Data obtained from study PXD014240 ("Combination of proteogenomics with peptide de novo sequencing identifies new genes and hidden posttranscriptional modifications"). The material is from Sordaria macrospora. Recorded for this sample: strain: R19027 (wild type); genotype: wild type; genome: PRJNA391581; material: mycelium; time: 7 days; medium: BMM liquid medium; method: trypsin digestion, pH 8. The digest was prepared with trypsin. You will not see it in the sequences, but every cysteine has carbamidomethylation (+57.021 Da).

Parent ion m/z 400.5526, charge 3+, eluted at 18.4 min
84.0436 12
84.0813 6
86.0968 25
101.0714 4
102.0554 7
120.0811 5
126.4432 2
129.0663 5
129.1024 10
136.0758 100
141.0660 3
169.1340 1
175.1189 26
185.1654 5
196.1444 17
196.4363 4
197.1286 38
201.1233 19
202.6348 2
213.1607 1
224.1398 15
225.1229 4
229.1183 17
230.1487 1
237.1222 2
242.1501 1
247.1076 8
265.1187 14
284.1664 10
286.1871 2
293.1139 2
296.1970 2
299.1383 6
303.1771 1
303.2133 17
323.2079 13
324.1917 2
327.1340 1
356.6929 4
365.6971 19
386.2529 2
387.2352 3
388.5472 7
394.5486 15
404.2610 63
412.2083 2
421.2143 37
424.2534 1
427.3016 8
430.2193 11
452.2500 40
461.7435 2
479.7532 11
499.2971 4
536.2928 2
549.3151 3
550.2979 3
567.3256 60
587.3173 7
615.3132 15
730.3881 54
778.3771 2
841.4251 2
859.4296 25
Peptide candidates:
  QLVEYYTKR [near certain]
Molecular formula: C55H86N14O16
Precursor mass error: +1.1 ppm
Backbone bonds with an ion: 8 of 8
Measured neutral mass: 1198.636 Da
Order not shown by the fragments: none
Peak labels: imm. E-H2O 84.0436, imm. K-NH3 84.0813, imm. L/I 86.0968, a1+ 101.0714, imm. E 102.0554, imm. Y 136.0758, y1+ 175.1189, int. LV-CO 185.1654, int. VE-CO 201.1233, y3++ 202.6348, int. LV 213.1607, b2-H2O+ 224.1398, b2-NH3+ 225.1229, int. VE 229.1183, int. TK 230.1487, int. YT-CO 237.1222, b2+ 242.1501, int. YT-H2O 247.1076, int. YT 265.1187, y4++ 284.1664, y2-NH3+ 286.1871, int. EY 293.1139, int. YY-CO 299.1383, y2+ 303.2133, b3-H2O+ 323.2079, b3-NH3+ 324.1917, int. YY 327.1340, y5-H2O++ 356.6929, y5++ 365.6971, y3-H2O+ 386.2529, y3-NH3+ 387.2352, precursor-H2O+++ 394.5486, y3+ 404.2610, y6-H2O++ 421.2143, y6++ 430.2193, b4-H2O+ 452.2500, y7++ 479.7532, y8++ 536.2928, y4-H2O+ 549.3151, y4-NH3+ 550.2979, y4+ 567.3256, b5-H2O+ 615.3132, y5+ 730.3881, b6-H2O+ 778.3771, y6-H2O+ 841.4251, y6+ 859.4296